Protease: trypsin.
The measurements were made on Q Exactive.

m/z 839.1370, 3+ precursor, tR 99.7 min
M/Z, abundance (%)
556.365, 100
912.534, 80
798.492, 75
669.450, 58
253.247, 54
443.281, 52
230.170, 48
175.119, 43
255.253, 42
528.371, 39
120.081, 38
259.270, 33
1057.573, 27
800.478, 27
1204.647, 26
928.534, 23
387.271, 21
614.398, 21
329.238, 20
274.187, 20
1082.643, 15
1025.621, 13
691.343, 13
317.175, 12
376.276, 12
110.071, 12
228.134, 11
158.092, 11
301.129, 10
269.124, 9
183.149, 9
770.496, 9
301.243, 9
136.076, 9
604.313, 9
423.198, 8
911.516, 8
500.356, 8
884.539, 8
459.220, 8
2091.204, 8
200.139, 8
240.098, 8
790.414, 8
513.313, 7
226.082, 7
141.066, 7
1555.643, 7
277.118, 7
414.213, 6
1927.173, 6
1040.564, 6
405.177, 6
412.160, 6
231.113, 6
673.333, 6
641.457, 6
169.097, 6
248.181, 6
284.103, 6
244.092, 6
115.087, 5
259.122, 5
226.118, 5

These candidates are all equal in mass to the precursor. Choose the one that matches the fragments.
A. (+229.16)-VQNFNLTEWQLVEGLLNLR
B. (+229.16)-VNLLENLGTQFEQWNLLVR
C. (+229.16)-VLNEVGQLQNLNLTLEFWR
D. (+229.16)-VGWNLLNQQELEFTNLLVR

B. The b and y ion matches total 2 for A, 17 for B, 4 for C and 7 for D.

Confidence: very strong
Identified fragments: y1 (175.12) | y2 (274.19) | y3 (387.27) | y4 (500.36) | y5 (614.40) | y6 (800.48) | y7 (928.53) | y8 (1057.57) | y9 (1204.65) | b1 (329.24) | b2 (443.28) | b3 (556.37) | b4 (669.45) | b5 (798.49) | b6 (912.53) | b7 (1025.62) | b8 (1082.64) | y1-NH3 (158.09) | y7-NH3 (911.52) | a1 (301.24) | a3 (528.37) | a4 (641.46) | a5 (770.50) | a6 (884.54) | int. NL-CO (200.14) | int. EN-H2O (226.08) | int. NL (228.13) | int. EN (244.09) | int. FE (277.12) | int. WN (301.13) | int. QFE (405.18) | int. WNL (414.21) | immonium F (120.08) | tag ion (230.17)